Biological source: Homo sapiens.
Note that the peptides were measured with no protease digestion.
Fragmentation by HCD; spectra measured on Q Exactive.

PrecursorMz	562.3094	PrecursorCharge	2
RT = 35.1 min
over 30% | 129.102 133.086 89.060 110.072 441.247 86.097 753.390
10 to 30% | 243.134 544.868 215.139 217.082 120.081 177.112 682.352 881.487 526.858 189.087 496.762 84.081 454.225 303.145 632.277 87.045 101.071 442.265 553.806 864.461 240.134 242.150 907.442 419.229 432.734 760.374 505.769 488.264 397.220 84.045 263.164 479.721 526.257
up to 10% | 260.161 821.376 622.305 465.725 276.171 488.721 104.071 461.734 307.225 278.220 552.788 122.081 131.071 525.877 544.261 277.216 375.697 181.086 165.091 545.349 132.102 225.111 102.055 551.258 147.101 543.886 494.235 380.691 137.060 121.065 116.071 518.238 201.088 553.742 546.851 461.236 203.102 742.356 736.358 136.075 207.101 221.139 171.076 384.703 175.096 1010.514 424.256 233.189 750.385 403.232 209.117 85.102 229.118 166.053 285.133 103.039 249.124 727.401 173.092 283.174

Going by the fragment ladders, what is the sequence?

Precursor record: m/z 562.3094 | charge 2+ | neutral mass 1122.604 Da.

With water plus a proton (19.018) as the starting point, the y ladder from the C-terminus reads:
y1 132.102: +113.084 = L/I
y2 260.161: +128.059 = Q
y3 397.220: +137.059 = H
y4 526.257: +129.037 = E
y? 682.352: +156.095 = possibly R, or G + V
y? 753.390: +71.038 = A
y? 881.487: +128.097 = K
Subtracting the last y ion from MH+: 242.12 = possibly E + L/I, or K + N

b-ion series, N-terminus onward, starting at 1.007 (a proton):
b2 243.134: +242.127 = possibly E + L/I, or K + N
b4 442.265: +199.131 = possibly A + K
b? 727.401: +285.136 = possibly E + R, or V + W
b? 864.461: +137.060 = H
Delta mass, final b ion to full peptide (MH+ minus water): 241.14 = possibly L/I + Q

That gives [242.127]KA[156.095]EHQL; these steps do not settle the rest. L stands for leucine or isoleucine, which have the same mass.

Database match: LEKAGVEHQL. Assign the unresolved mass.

- LE: calculated 242.127, observed 242.127
- GV: calculated 156.090, observed 156.095
The peptide's calculated mass is 1122.603 Da.

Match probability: 99%
Fragment matches:
* 84.045 = Imm-E-H2O
* 84.081 = Imm-K-NH3
* 86.097 = Imm-L/I
* 101.071 = Imm-Q
* 102.055 = Imm-E
* 110.072 = Imm-H
* 132.102 = y1
* 215.139 = a2
* 242.150 = y2-H2O
* 243.134 = b2
* 260.161 = y2
* 397.220 = y3
* 424.256 = b4-H2O
* 432.734 = b8++
* 441.247 = y8++
* 442.265 = b4
* 494.235 = VEHQ internal
* 496.762 = b9++
* 505.769 = y9++
* 526.257 = y4
* 682.352 = y6
* 727.401 = b7
* 736.358 = y7-NH3
* 753.390 = y7
* 864.461 = b8
* 881.487 = y8